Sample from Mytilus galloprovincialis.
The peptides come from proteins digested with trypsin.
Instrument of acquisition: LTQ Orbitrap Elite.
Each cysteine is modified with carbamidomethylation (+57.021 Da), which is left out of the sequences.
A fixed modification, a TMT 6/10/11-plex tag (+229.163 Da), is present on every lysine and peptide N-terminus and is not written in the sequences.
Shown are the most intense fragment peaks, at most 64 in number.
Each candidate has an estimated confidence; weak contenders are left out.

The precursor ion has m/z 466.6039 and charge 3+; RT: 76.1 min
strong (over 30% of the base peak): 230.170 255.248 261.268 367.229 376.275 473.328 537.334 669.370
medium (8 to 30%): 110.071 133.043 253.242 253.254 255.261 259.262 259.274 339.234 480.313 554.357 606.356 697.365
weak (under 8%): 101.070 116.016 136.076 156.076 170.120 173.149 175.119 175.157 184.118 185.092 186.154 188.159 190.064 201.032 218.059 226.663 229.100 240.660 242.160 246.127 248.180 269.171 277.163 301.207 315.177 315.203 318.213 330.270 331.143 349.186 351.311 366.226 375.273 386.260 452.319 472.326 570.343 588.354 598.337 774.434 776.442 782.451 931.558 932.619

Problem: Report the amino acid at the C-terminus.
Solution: The residue is lysine (K).

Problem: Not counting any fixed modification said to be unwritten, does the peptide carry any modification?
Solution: None to report.

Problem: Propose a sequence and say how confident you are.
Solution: HIGCIDPK (confidence 0.99)

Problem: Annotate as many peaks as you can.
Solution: immonium H 110.071; immonium C(cam) 133.043; b1++ 184.118; int(GC-CO) 190.064; int(GC) 218.059; tag ion 230.170; b2++ 240.660; b3++ 269.171; int(IGC) 331.143; a1 339.234; b4++ 349.186; b1 367.229; y1 376.275; a2 452.319; y2 473.328; b2 480.313; b3 537.334; y3-H2O 570.343; y3 588.354; a4 669.370; b4 697.365

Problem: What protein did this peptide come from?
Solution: Protein-serine/threonine kinase (MGAL_10B065163, A0A8B6HSH8), residues 144 to 151.